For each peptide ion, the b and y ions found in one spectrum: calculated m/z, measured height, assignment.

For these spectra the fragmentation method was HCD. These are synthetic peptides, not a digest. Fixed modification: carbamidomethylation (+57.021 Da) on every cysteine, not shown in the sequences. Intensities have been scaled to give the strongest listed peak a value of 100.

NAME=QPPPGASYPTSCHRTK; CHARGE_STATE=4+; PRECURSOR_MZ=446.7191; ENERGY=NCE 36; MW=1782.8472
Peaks
[147.1128]=21 = y1
[226.1186]=8 = b2
[248.1605]=4 = y2
[323.1714]=36 = b3
[394.6952]=9 = y6++
[404.2616]=4 = y3
[420.2242]=6 = b4
[445.2191]=31 = y7++
[477.2456]=6 = b5
[493.7455]=100 = y8++
[541.3205]=22 = y4
[575.2771]=7 = y9++
[701.3511]=20 = y5
[788.3832]=56 = y6
[889.4308]=46 = y7
[986.4836]=20 = y8

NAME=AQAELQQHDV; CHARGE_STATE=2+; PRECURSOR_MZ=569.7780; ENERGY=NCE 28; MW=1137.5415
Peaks
[200.1030]=67 = b2
[233.1132]=2 = y2
[271.1401]=17 = b3
[370.1721]=18 = y3
[400.1827]=7 = b4
[453.7250]=1 = b8++
[470.2302]=2 = y8++
[498.2307]=10 = y4
[511.2385]=1 = b9++
[513.2667]=3 = b5
[534.2595]=4 = y9++
[626.2892]=15 = y5
[641.3253]=1 = b6
[739.3734]=28 = y6
[769.3839]=1 = b7
[868.4159]=27 = y7
[906.4428]=1 = b8
[939.4531]=100 = y8

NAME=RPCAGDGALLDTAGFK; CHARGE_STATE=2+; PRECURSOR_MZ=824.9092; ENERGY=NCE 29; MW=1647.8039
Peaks
[147.1128]=71 = y1
[254.1611]=17 = b2
[294.1812]=55 = y2
[351.2027]=80 = y3
[422.2398]=40 = y4
[523.2875]=95 = y5
[614.2930]=26 = b12++
[638.3144]=31 = y6
[657.2773]=100 = b6
[785.3359]=38 = b8
[898.4200]=59 = b9
[992.5411]=40 = y10
[1011.5040]=38 = b10
[1126.5310]=65 = b11
[1227.5786]=27 = b12
[1298.6157]=27 = b13
[1355.6372]=64 = b14
[1502.7057]=27 = b15

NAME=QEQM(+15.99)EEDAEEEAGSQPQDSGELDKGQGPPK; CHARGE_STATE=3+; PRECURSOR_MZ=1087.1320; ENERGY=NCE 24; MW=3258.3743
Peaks
[244.1656]=1 = y2
[258.1085]=9 = b2
[341.2183]=4 = y3
[386.1670]=6 = b3
[398.2398]=7 = y4
[470.2665]=1 = y9++
[526.2984]=1 = y5
[533.2025]=3 = b4
[563.2986]=4 = y11++
[583.3198]=3 = y6
[606.8146]=15 = y12++
[662.2450]=3 = b5
[664.3281]=8 = y13++
[711.4148]=6 = y7
[728.3574]=2 = y14++
[776.8837]=100 = y15++
[791.2876]=4 = b6
[826.4418]=2 = y8
[840.9130]=10 = y16++
[884.4290]=10 = y17++
[906.3146]=3 = b7
[912.9398]=34 = y18++
[939.5258]=2 = y9
[948.4583]=25 = y19++
[977.3517]=2 = b8
[1012.9796]=16 = y20++
[1077.5009]=23 = y21++
[1106.3943]=4 = b9
[1125.5898]=1 = y11
[1142.0222]=18 = y22++
[1177.5408]=13 = y23++
[1212.6219]=4 = y12
[1235.0542]=17 = y24++
[1299.5756]=13 = y25++
[1435.5166]=3 = b12
[1437.6145]=8 = y27++
[1501.6438]=5 = y28++
[1552.7601]=6 = y15
[1579.5701]=1 = b14
[1707.6287]=2 = b15

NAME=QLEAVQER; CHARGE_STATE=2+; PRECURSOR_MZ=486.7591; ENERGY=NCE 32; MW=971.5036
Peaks
[175.1190]=20 = y1
[242.1499]=9 = b2
[266.1479]=4 = y4++
[301.6665]=1 = y5++
[304.1616]=15 = y2
[366.1878]=1 = y6++
[371.1925]=4 = b3
[422.7298]=1 = y7++
[432.2201]=63 = y3
[442.2296]=1 = b4
[531.2885]=50 = y4
[602.3256]=74 = y5
[731.3682]=100 = y6
[798.3992]=1 = b7
[844.4523]=10 = y7

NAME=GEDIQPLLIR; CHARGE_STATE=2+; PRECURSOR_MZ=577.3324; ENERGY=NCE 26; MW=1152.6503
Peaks
[175.1190]=4 = y1
[187.0713]=9 = b2
[288.2030]=6 = y2
[302.0983]=36 = b3
[306.2156]=1 = y5++
[370.2449]=2 = y6++
[401.2871]=4 = y3
[415.1823]=14 = b4
[426.7869]=1 = y7++
[484.3004]=1 = y8++
[514.3712]=2 = y4
[543.2409]=9 = b5
[611.4239]=100 = y5
[640.2937]=1 = b6
[739.4825]=49 = y6
[753.3777]=1 = b7
[852.5665]=6 = y7
[866.4618]=2 = b8
[967.5935]=11 = y8
[979.5459]=1 = b9

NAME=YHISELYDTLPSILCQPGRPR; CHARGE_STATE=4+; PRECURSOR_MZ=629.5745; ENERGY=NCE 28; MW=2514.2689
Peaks
[175.1190]=1 = y1
[272.1717]=1 = y2
[301.1295]=2 = b2
[414.2136]=1 = b3
[427.5679]=17 = y11+++
[435.7218]=1 = y7++
[453.7214]=1 = b7++
[465.2626]=1 = y12+++
[492.2638]=3 = y8++
[501.2456]=1 = b4
[511.2349]=1 = b8++
[548.8058]=3 = y9++
[561.7587]=6 = b9++
[582.3470]=1 = y5
[592.3218]=6 = y10++
[618.3008]=1 = b10++
[629.3366]=7 = y16+++
[640.8483]=100 = y11++
[697.3903]=3 = y12++
[701.3615]=1 = y18+++
[743.3723]=7 = b6
[747.9141]=4 = y13++
[805.4276]=4 = y14++
[870.4363]=1 = y7
[886.9592]=1 = y15++
[906.4356]=3 = b7
[1021.4625]=3 = b8
[1122.5103]=5 = b9
[1235.5942]=1 = b10

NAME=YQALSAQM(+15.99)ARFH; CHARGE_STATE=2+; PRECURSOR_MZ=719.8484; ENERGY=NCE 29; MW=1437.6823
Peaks
[156.0768]=26 = y1
[292.1292]=100 = b2
[303.1452]=8 = y2
[363.1663]=91 = b3
[403.1923]=1 = y6++
[438.7109]=2 = y7++
[459.2463]=8 = y3
[476.2504]=7 = b4
[482.2269]=7 = y8++
[530.2834]=10 = y4
[538.7689]=8 = y9++
[563.2824]=3 = b5
[568.7795]=1 = b10++
[574.2875]=24 = y10++
[634.3195]=2 = b6
[638.3168]=8 = y11++
[642.3137]=1 = b11++
[677.3188]=9 = y5
[762.3781]=3 = b7
[805.3774]=14 = y6
[876.4145]=19 = y7
[909.4135]=1 = b8
[963.4465]=48 = y8
[1076.5305]=20 = y9
[1136.5518]=3 = b10
[1147.5677]=40 = y10
[1275.6262]=1 = y11
[1283.6201]=5 = b11

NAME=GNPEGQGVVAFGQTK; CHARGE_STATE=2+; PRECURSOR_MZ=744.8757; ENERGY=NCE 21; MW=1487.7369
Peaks
[147.1128]=1 = y1
[172.0717]=2 = b2
[248.1605]=2 = y2
[269.1244]=1 = b3
[376.2191]=1 = y3
[398.1670]=3 = b4
[433.2405]=6 = y4
[455.1885]=1 = b5
[517.7851]=1 = y10++
[546.2958]=1 = y11++
[580.3090]=4 = y5
[583.2471]=5 = b6
[640.2686]=1 = b7
[651.3461]=10 = y6
[659.3435]=100 = y13++
[716.3650]=1 = y14++
[739.3369]=4 = b8
[750.4145]=9 = y7
[838.4053]=3 = b9
[849.4828]=2 = y8
[906.5043]=9 = y9
[909.4424]=1 = b10
[1034.5629]=2 = y10
[1056.5109]=2 = b11
[1091.5844]=7 = y11
[1113.5323]=1 = b12
[1220.6270]=1 = y12
[1241.5909]=1 = b13
[1317.6797]=2 = y13
[1342.6385]=1 = b14

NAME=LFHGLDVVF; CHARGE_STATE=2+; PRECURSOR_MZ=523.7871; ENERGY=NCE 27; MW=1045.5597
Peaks
[166.0863]=71 = y1
[265.1547]=13 = y2
[342.1792]=2 = b6++
[391.7134]=5 = b7++
[398.2187]=4 = b3
[441.2476]=1 = b8++
[455.2401]=2 = b4
[568.3242]=4 = b5
[683.3511]=20 = b6
[782.4196]=100 = b7
[881.4880]=46 = b8

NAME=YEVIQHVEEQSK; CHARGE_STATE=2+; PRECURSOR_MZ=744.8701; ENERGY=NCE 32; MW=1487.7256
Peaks
[147.1128]=7 = y1
[234.1448]=17 = y2
[293.1132]=100 = b2
[362.2034]=7 = y3
[392.1816]=52 = b3
[428.7116]=7 = y7++
[491.2460]=10 = y4
[492.7409]=4 = y8++
[499.7507]=1 = b8++
[505.2657]=6 = b4
[549.2829]=11 = y9++
[564.2720]=1 = b9++
[598.8171]=21 = y10++
[620.2886]=22 = y5
[633.3243]=3 = b5
[663.3384]=7 = y11++
[671.8173]=1 = b11++
[719.3570]=23 = y6
[770.3832]=9 = b6
[856.4159]=47 = y7
[869.4516]=9 = b7
[984.4745]=22 = y8
[998.4942]=6 = b8
[1097.5586]=20 = y9
[1127.5367]=6 = b9
[1196.6270]=10 = y10
[1255.5953]=4 = b10
[1325.6696]=2 = y11
[1342.6273]=1 = b11